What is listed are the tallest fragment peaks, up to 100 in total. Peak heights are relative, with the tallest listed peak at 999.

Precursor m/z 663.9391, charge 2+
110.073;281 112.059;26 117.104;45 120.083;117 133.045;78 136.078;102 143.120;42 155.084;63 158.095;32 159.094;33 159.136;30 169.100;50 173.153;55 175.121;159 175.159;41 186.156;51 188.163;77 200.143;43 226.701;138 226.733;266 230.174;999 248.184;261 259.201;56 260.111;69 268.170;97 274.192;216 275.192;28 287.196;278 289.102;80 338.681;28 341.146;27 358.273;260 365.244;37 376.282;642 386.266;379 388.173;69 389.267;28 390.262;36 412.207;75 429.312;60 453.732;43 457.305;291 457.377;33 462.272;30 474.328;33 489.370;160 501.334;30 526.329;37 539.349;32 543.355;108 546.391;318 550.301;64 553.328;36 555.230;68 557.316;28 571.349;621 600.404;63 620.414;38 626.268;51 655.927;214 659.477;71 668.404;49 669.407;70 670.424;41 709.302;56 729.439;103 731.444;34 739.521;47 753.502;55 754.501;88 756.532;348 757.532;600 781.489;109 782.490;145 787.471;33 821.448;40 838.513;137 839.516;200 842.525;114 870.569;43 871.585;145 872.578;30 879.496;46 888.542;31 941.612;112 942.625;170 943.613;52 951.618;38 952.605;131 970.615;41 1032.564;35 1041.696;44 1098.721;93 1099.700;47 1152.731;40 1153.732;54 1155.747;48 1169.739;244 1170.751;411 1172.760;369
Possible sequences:
- (+229.16)-GVANPLGIK(+229.16)	secure
Molecular formula: C55[13C]8H109N13[15N]2O15 | Calculated mass: 1325.8437 Da | Bonds covered: 8 of 8 | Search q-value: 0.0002 | Neutral mass: 1325.864 Da | Order not shown by the fragments: none
Matched peaks: 230.174 -> tag ion; 259.201 -> a1; 268.170 -> int. PLG; 287.196 -> b1; 358.273 -> a2; 376.282 -> y1; 386.266 -> b2; 429.312 -> a3; 457.305 -> b3; 489.370 -> y2; 543.355 -> a4; 546.391 -> y3; 571.349 -> b4; 659.477 -> y4; 668.404 -> b5; 753.502 -> a6; 756.532 -> y5; 781.489 -> b6; 838.513 -> b7; 870.569 -> y6; 941.612 -> y7

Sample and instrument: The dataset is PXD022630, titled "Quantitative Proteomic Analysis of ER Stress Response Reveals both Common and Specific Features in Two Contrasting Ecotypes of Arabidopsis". Source organism: Arabidopsis thaliana. Sample details: material: whole seedlings. Protein cleavage by trypsin. Instrument = Q Exactive; fragmentation = HCD.